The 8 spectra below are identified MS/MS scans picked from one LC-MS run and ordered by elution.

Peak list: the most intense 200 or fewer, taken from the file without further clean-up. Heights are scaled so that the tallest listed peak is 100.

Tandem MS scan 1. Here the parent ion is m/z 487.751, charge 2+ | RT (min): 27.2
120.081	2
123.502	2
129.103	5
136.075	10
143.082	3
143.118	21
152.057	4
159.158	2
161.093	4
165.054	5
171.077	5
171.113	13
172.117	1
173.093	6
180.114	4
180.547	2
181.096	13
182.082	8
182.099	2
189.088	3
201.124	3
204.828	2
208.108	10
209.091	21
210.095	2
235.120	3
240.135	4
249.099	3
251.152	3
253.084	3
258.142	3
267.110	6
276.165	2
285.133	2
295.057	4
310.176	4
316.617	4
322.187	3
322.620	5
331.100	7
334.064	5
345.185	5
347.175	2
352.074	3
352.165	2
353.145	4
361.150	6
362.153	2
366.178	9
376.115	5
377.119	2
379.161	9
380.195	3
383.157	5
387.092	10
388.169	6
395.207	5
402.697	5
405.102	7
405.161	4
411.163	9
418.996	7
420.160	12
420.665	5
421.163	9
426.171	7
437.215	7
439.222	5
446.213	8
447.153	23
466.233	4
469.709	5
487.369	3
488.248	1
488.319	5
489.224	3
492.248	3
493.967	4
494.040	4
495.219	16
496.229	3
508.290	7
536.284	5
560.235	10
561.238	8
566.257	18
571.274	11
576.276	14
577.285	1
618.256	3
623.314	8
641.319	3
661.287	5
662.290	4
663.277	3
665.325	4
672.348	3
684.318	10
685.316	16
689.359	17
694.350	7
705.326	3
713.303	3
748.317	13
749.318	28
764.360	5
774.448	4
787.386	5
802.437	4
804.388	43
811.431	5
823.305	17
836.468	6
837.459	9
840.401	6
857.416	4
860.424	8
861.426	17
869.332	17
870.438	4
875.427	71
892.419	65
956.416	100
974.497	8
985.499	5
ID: VADLHEKY
Confidence: very strong
Marked peaks: Imm-Y (136.075) | a_2 (143.118) | b_2 (171.113) | b_2 isotope (172.117) | y_1 (182.082) | a_3 (258.142) | y_2 (310.176) | y_5(2+) (345.185) | internal DLH (366.178) | internal LHE (380.195) | internal HEK (395.207) | y_6(2+) (402.697) | internal ADLH (437.215) | y_3 (439.222) | internal DLHE (495.219) | a_5 (508.290) | b_5 (536.284) | y_4 (576.276) | y_4 isotope (577.285) | b_6 (665.325) | y_5 (689.359) | y_6 (804.388) | y_7-H2O (857.416) | y_7 (875.427) | parent (974.497)

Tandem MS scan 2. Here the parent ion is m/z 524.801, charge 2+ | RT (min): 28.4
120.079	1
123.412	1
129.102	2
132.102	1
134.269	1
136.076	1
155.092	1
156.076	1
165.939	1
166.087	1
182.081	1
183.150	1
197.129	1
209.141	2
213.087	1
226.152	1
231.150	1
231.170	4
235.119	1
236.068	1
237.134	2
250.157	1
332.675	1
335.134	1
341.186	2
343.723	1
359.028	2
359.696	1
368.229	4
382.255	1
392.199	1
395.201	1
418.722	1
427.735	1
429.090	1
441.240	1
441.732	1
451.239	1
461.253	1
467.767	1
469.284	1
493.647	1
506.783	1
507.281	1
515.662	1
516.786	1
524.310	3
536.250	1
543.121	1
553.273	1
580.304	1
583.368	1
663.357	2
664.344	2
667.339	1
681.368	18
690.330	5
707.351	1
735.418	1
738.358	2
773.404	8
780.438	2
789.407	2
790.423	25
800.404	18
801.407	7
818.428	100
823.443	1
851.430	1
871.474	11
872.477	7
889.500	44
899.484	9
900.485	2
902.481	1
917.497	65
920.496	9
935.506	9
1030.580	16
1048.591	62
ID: KPRSPDHVL
Confidence: very strong
Marked peaks: y_1 (132.102) | internal HV-CO (209.141) | internal PD (213.087) | b_2 (226.152) | y_2 (231.170) | internal HV (237.134) | b_6-NH3(2+) (332.675) | b_6(2+) (341.186) | y_3 (368.229) | b_3 (382.255) | b_4 (469.284) | internal PRSPD (553.273) | y_5 (580.304) | b_6-H2O (663.357) | b_6-NH3 (664.344) | y_6 (667.339) | b_6 (681.368) | internal PRSPDH (690.330) | b_7 (818.428) | y_7 (823.443) | a_8 (889.500) | b_8-H2O (899.484) | b_8-H2O isotope (900.485) | y_8-H2O (902.481) | b_8 (917.497) | y_8 (920.496) | parent (1048.591)

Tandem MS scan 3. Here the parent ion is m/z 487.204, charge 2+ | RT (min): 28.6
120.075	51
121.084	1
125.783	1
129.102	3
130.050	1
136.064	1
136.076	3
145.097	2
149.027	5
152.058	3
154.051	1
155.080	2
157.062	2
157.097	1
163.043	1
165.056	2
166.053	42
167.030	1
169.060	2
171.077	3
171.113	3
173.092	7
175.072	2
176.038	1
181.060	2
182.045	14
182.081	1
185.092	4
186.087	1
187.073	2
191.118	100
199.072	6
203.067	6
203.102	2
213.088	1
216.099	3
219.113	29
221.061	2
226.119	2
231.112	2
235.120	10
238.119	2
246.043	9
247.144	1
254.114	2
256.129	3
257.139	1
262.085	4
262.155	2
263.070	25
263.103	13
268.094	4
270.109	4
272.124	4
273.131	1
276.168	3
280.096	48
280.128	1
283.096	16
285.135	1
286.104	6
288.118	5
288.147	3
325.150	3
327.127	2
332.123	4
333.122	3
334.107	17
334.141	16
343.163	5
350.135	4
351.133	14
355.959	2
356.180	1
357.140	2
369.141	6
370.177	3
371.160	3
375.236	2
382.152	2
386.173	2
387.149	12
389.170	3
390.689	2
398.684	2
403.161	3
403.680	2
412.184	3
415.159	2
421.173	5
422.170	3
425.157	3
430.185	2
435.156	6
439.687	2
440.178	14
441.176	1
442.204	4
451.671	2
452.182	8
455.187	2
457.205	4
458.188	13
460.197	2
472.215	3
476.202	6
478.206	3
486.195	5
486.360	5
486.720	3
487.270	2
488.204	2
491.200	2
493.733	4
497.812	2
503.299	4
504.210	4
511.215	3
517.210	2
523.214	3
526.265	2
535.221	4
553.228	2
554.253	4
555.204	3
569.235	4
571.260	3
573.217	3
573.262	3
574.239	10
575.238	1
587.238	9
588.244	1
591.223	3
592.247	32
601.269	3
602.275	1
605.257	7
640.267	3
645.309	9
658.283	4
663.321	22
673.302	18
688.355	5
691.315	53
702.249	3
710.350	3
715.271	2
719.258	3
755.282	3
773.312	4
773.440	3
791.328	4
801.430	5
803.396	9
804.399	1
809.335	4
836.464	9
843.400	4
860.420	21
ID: AFDSTTANM(ox)
Confidence: very strong
Marked peaks: y_1 (166.053) | a_2 (191.118) | y_2-CH4SO (216.099) | b_2 (219.113) | y_2-H2O (262.085) | y_2-NH3 (263.070) | y_2 (280.096) | internal FDS-H2O (332.123) | y_3-H2O (333.122) | y_3-NH3 (334.107) | b_3 (334.141) | internal FDS (350.135) | y_3 (351.133) | b_4-H2O (403.161) | b_4 (421.173) | y_4-NH3 (435.156) | y_4 (452.182) | b_5-H2O (504.210) | y_5-H2O (535.221) | y_5 (553.228) | b_6-H2O (605.257) | y_6 (640.267) | y_7 (755.282) | b_8-NH3 (791.328)

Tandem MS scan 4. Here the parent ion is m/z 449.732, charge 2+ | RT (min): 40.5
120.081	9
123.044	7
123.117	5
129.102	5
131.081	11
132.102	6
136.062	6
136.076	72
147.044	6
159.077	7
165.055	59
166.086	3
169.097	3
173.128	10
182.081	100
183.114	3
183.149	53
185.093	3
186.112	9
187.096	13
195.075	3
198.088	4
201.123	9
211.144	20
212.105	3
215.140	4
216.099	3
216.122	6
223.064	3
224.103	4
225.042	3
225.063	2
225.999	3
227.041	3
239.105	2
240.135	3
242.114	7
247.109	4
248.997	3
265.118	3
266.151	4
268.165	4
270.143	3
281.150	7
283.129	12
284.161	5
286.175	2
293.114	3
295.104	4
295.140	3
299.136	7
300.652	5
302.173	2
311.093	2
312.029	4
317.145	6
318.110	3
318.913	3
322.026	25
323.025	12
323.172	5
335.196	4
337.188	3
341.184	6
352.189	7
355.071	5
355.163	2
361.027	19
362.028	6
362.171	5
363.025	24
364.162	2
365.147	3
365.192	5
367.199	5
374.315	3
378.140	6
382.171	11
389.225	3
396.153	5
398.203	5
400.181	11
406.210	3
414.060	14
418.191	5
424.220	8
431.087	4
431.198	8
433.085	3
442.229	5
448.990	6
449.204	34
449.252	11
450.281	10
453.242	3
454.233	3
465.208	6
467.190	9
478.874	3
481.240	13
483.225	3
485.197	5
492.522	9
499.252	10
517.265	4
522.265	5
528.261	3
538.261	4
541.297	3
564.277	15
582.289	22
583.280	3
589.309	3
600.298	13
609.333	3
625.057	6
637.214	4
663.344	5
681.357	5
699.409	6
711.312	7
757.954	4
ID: SAGTTVTVY
Confidence: very strong
Marked peaks: a_2 (131.081) | Imm-Y (136.076) | b_2 (159.077) | y_1 (182.081) | b_3-H2O (198.088) | b_3 (216.099) | y_2 (281.150) | internal TTV-H2O (284.161) | b_4-H2O (299.136) | internal TTV (302.173) | b_4 (317.145) | b_5-H2O (400.181) | b_5 (418.191) | b_6-H2O (499.252) | b_6 (517.265) | b_7-H2O (600.298)

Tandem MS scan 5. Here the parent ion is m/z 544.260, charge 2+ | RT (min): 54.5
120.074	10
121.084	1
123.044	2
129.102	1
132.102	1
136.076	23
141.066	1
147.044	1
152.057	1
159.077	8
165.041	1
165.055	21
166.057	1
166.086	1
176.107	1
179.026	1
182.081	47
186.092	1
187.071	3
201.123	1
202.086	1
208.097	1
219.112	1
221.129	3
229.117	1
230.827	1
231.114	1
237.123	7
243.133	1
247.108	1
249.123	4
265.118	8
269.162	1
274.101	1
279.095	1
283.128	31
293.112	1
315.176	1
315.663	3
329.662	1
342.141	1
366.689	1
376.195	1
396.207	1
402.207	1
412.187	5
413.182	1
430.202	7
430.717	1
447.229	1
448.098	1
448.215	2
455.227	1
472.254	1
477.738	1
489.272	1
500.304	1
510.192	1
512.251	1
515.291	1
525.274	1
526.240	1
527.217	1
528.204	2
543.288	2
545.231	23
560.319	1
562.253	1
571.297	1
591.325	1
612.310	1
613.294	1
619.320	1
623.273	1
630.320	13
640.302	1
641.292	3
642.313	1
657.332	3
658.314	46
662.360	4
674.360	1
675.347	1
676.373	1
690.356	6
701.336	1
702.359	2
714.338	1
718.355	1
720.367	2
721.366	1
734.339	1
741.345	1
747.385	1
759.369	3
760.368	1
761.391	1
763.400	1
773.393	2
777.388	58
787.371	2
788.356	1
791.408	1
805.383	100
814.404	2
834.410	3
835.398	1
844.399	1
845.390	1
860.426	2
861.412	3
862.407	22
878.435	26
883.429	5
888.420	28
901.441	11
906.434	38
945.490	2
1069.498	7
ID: DASRDLFTY
Confidence: very strong
Marked peaks: Imm-Y (136.076) | a_2 (159.077) | y_1 (182.081) | b_2 (187.071) | internal DL-CO (201.123) | internal FT-CO (221.129) | internal DL (229.117) | internal FT-H2O (231.114) | internal FT (249.123) | y_2-H2O (265.118) | b_3 (274.101) | y_2 (283.128) | internal ASR (315.176) | b_6(2+) (329.662) | a_4 (402.207) | y_3-H2O (412.187) | b_4-NH3 (413.182) | b_4 (430.202) | internal SRDL (472.254) | y_8-H2O(2+) (477.738) | y_4-H2O (525.274) | b_5-H2O (527.217) | b_5-NH3 (528.204) | a_6 (630.320) | b_6-H2O (640.302) | b_6-NH3 (641.292) | b_6 (658.314) | a_7 (777.388) | b_7-H2O (787.371) | b_7-NH3 (788.356) | b_7 (805.383) | y_6 (814.404) | a_8 (878.435) | y_7-H2O (883.429) | b_8-H2O (888.420) | y_7 (901.441) | b_8 (906.434)

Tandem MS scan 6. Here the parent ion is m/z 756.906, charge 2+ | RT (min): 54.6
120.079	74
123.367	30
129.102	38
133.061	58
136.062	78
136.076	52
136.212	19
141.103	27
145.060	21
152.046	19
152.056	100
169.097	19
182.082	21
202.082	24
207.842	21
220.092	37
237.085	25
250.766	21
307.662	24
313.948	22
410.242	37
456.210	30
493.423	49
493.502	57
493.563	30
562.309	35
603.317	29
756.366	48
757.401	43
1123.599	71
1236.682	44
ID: APLQKLDELDLGSN
Confidence: strong
Marked peaks: y_1 (133.061) | a_2 (141.103) | b_2 (169.097) | y_2-H2O (202.082) | y_2 (220.092) | b_4 (410.242) | b_10 (1123.599) | b_11 (1236.682)

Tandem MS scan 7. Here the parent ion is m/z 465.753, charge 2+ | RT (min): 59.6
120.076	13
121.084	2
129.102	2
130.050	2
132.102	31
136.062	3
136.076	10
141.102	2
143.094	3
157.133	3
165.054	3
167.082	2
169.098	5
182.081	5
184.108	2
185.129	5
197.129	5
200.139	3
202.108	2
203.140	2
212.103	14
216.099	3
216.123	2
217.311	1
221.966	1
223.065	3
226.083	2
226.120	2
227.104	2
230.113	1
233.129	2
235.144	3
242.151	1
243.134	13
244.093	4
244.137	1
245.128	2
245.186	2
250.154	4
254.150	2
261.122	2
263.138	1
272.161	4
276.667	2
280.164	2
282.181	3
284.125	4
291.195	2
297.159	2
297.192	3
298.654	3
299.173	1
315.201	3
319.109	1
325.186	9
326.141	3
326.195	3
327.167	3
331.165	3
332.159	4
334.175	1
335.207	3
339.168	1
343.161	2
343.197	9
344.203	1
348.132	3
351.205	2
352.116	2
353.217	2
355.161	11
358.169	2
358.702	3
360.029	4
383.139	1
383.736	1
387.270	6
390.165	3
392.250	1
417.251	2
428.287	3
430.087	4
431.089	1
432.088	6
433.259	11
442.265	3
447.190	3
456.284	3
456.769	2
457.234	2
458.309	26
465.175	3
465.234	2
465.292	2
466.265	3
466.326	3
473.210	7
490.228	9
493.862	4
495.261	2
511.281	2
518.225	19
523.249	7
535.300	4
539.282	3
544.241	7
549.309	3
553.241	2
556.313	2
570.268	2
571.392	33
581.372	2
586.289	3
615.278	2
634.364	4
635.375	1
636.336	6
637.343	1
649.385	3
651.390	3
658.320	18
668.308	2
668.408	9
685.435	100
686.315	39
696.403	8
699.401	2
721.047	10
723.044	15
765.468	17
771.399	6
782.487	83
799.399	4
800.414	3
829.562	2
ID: YPEGAPAIL
Confidence: very strong
Marked peaks: y_1 (132.102) | Imm-Y (136.076) | a_2 (233.129) | y_2 (245.186) | b_2 (261.122) | b_3 (390.165) | b_4 (447.190) | parent-NH3(2+) (457.234) | a_5 (490.228) | b_5 (518.225) | b_6 (615.278) | a_7 (658.320) | b_7-H2O (668.308) | b_7 (686.315) | a_8 (771.399) | b_8 (799.399)

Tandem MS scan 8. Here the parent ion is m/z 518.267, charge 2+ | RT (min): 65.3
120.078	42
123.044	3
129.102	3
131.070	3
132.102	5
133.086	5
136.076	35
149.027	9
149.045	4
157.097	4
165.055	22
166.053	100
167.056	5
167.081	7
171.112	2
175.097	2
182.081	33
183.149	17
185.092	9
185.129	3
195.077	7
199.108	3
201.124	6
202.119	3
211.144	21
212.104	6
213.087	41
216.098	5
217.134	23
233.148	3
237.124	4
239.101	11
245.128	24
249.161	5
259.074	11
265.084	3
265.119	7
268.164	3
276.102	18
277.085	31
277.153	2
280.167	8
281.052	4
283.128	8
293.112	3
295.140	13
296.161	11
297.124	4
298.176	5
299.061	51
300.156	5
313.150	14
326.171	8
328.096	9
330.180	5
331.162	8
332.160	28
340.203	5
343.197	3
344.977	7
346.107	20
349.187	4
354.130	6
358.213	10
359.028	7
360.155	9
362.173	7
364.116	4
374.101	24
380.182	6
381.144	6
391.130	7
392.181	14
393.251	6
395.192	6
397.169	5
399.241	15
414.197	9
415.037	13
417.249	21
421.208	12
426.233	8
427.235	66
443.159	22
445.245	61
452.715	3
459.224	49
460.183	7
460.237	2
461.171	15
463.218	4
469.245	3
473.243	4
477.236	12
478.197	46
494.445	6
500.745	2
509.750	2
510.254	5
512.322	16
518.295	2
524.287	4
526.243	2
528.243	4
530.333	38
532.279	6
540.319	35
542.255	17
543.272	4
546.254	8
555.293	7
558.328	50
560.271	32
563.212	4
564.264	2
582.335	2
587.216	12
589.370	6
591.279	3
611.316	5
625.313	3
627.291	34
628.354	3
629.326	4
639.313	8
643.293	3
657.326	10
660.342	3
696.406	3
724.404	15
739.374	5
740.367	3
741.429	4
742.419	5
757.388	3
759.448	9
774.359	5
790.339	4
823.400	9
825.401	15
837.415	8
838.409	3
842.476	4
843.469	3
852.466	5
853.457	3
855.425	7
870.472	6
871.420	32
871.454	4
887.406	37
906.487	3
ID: LPFSLPSQM(ox)
Confidence: very strong
Marked peaks: y_1 (166.053) | y_1 isotope (167.056) | a_2 (183.149) | b_2 (211.144) | y_2-H2O (276.102) | y_2-NH3 (277.085) | internal SLP-H2O (280.167) | internal PSQ-H2O (295.140) | internal SLP (298.176) | internal PSQ (313.150) | internal PFS (332.160) | b_3-H2O (340.203) | b_3 (358.213) | y_3-NH3 (364.116) | y_3 (381.144) | y_4-CH4SO (414.197) | a_4 (417.249) | internal LPSQ (426.233) | b_4-H2O (427.235) | b_4 (445.245) | y_4-H2O (460.183) | y_4-NH3 (461.171) | y_4 (478.197) | parent-NH3(2+) (509.750) | a_5 (530.333) | b_5-H2O (540.319) | b_5 (558.328) | y_5 (591.279) | internal PFSLPS (629.326) | b_7-H2O (724.404) | b_7 (742.419) | a_8 (842.476) | b_8-H2O (852.466) | b_8 (870.472)
Probable co-eluting peptide: FPDISPPTY, charge 2, m/z 518.76; its peaks: y_1 (182.081) | b_2 (245.128) | y_2 (283.128) | b_3 (360.155) | y_3 (380.182) | b_4 (473.243) | y_4 (477.236) | b_5 (560.271) | y_5 (564.264) | b_6 (657.326) | b_8 (855.425)

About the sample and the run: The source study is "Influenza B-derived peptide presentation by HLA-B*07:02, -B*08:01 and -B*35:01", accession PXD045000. The sample derives from Homo sapiens. The sample: strain: C1R.B*35:01; material: B-lymphoblastoid cells; genotype: transfected with HLA-B*35:01; treatment: uninfected; extract: HLA class I peptides immunopurified with W6/32 antibody; fraction: pool 1. The peptides were measured without protease digestion. For these measurements the instrument was Q Exactive.